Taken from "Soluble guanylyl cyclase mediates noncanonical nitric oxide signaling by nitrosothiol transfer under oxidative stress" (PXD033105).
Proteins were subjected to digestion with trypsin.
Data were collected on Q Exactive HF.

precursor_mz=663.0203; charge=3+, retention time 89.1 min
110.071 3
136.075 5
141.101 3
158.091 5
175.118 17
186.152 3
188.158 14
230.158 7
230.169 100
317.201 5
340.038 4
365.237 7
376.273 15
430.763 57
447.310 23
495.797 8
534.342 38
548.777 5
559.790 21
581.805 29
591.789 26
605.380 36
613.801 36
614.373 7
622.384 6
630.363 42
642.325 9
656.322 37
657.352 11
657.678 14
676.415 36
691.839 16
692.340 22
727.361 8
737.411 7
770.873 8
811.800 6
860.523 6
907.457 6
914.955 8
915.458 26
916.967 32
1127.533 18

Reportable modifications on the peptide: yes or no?
Yes, this peptide has a TMT 6/10/11-plex tag on the N-terminus, a TMT 6/10/11-plex tag on K2, methylthio (MMTS) blocking on C6 and a TMT 6/10/11-plex tag on K13.

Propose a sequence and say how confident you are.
{"[+229.1629]-SK[+229.1629]ADSC[+45.9877]SQAASAK[+229.1629]": "almost certain, 99%"}

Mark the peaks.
{"230.169": "intact tag", "317.201": "b_1", "376.273": "y_1", "430.763": "b_4^2", "447.310": "y_2", "534.342": "y_3", "548.777": "b_6^2", "605.380": "y_4", "656.322": "b_8^2", "676.415": "y_5", "691.839": "b_9^2", "692.340": "b_9^2 isotope", "727.361": "b_10^2", "770.873": "b_11^2", "860.523": "b_4", "1127.533": "y_9"}

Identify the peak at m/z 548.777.
At m/z 548.777 the ion is b_6^2, which denotes the first 6 residues (SKADSC), charge 2+.

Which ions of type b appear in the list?
b1, b4, b6, b8, b9, b10 and b11.

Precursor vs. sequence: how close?
With a calculated m/z of 663.0234, the error comes to -4.6 ppm.

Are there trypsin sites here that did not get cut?
After K2; 1 in total.